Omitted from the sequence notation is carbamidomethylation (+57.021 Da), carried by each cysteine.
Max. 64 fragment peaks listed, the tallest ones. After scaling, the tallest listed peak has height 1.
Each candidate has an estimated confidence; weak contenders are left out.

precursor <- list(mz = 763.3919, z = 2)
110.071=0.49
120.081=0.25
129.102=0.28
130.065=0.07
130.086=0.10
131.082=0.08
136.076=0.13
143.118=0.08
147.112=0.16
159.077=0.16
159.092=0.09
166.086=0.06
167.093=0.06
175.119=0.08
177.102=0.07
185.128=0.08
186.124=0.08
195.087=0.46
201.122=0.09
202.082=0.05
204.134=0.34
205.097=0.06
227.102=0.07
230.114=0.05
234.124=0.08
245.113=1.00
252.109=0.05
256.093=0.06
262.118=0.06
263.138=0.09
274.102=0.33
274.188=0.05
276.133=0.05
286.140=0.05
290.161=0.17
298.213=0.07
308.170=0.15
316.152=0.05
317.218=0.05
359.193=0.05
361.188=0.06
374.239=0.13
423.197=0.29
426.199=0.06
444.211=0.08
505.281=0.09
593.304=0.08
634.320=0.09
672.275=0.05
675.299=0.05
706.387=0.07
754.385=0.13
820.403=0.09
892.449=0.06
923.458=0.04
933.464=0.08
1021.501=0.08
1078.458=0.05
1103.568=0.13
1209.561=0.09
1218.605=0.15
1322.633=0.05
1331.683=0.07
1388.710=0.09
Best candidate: HGLN(deam)GILADEMGLGK, probability 0.90
Calculated monoisotopic mass: 1524.7606 Da; Matched intensity: 53%; Taxon: Homo sapiens; Neutral mass: 1524.769 Da; Stretches of unproven order: G5-I6, A8-D9
Fragment matches:
y1	147.11
y2	204.13
y3	317.22
y4	374.24
y5	505.28
y6	634.32
y9	933.46
y11	1103.57
y12	1218.61
y13	1331.68
y14	1388.71
b2	195.09
b3	308.17
b4	423.20
b6	593.30
b7	706.39
b9	892.45
b10	1021.50
b12	1209.56
b13	1322.63
y1-H2O	129.10
y1-NH3	130.09
y2-H2O	186.12
b3-H2O	290.16
a2	167.09
precursor-H2O^2	754.39
internal LA	185.13
internal GLN(deam)	286.14
internal ILA	298.21
imm H	110.07

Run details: In terms of species, the sample is from Homo sapiens. Sample conditions: strain: K562; treatment: none (nuclear proteome); extract: nuclear extract, FASP digest; method: label-free, SAX fractionation; fraction: SAX pH 3. The protein sample was treated with trypsin for digestion. These are HCD spectra.